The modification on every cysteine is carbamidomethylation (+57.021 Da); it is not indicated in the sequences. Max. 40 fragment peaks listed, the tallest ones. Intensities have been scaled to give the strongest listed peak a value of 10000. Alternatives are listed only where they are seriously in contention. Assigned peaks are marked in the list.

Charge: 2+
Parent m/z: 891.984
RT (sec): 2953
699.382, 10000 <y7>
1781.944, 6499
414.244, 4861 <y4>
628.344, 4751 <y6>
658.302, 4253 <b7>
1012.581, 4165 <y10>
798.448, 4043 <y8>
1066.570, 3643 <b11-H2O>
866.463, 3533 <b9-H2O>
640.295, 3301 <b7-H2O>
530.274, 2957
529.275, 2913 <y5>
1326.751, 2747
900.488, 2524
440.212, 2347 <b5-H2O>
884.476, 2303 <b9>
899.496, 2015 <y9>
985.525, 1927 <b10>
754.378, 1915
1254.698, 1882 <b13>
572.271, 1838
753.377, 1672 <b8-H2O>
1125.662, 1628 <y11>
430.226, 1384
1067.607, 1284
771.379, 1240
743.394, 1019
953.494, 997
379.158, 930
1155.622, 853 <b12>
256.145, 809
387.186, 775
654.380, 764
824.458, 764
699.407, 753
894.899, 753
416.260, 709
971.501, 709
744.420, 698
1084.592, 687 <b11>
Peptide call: SIAGEAEILTVAVDPAAR
Estimated confidence: 0.90
PTMs: none
Calculated monoisotopic mass: 1781.9523 Da
Explained intensity: 65%
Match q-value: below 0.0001
Protein: Ribosomal-protein-S18-alanine acetyltransferase (CCNA_00056, A0A0H3C3N4)
Neutral mass: 1781.953 Da
Residues the ladder does not order: S1-E7, P15-R18

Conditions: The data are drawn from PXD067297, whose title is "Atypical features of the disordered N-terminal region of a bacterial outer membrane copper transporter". Organism: Caulobacter vibrioides NA1000. Sample details: strain: NA1000; medium: PYE. Proteins were subjected to digestion with trypsin. Acquisition was done on timsTOF Pro.